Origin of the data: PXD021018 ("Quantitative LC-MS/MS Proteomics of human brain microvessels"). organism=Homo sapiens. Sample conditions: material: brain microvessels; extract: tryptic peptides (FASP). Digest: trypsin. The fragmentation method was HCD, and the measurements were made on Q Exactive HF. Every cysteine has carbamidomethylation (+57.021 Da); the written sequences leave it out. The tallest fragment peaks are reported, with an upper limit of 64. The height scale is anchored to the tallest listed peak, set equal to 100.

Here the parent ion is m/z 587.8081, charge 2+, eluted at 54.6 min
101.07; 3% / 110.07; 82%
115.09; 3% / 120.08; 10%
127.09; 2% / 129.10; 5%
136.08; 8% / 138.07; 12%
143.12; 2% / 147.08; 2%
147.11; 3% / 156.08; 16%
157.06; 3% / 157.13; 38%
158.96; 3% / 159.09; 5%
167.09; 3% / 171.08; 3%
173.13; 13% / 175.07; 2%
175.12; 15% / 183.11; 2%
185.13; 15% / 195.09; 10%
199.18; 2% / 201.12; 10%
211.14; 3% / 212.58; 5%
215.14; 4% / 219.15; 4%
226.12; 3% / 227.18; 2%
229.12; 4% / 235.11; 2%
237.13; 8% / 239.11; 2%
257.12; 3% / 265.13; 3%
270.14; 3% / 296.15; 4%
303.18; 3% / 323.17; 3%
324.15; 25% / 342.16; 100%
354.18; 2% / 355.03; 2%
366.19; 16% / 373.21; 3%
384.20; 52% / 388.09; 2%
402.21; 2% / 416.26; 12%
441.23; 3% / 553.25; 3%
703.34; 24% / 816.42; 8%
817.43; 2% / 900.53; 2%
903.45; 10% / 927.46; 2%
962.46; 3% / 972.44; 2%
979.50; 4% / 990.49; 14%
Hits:
#1 ALSSLDGDLAGR, almost certain, 99%
Mods: none; Molecular formula: C48H83N15O19; Monoisotopic mass: 1173.5990 Da; Explained intensity: 22%; Cleavages seen: 7 of 11; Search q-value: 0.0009; Protein: Creatine kinase B-type (CKB, P12277); Location: 161-172; Termini: one end was not made by the enzyme; Stretches of unproven order: A1-L2, D6-D8, A10-G11
Ion assignments:
mz,ion
157.13,a2
703.34,y7
185.13,b2
175.12,y1
990.49,y10
416.26,y4
903.45,y9
816.42,y8
303.18,y3